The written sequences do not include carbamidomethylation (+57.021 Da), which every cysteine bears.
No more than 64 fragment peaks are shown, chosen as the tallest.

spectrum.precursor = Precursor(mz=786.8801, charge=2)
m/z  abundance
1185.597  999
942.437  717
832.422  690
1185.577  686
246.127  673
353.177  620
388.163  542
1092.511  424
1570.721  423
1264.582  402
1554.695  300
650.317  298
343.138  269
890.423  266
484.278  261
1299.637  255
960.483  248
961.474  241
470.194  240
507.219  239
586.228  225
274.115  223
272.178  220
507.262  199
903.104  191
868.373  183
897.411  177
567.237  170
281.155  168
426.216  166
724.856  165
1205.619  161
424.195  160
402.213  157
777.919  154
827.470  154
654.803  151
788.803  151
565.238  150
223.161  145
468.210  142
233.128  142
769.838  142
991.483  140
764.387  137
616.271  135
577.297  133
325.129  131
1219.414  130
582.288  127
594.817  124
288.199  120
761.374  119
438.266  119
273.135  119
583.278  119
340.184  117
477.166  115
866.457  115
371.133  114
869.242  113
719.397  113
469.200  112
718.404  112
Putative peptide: CLNPQQDICSLPK
Confidence: highly likely
Chemical formula: C65H109N19O22S2
Monoisotopic mass: 1571.7436 Da
Precursor error: +1.3 ppm
Share of listed intensity explained: 27%
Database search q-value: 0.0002
Protein match: Eppin (Eppin, Q9DA01)
Position in protein: 69-81
Stretches of unproven order: C1-L2, P4-Q5, D7-K13
Assignments: {"1185.60": "y10", "832.42": "y7", "246.13": "a2", "388.16": "b3", "650.32": "y11^2", "1299.64": "y11", "960.48": "y8", "582.29": "internal PQQDI", "371.13": "b3-NH3", "469.20": "internal PQQD"}

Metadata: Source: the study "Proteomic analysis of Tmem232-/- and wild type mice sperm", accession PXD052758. The sample analysed here came from Mus musculus. Sample conditions: material: sperm from caudal epididymis; time: 8 weeks old; multiplexed genotypes: Tmem232 knockout and wild type. The sample was digested using trypsin. Analysis was carried out on timsTOF Pro. These are deconvoluted peaks, so an ion of higher charge, the precursor included, can appear at its 1+ m/z.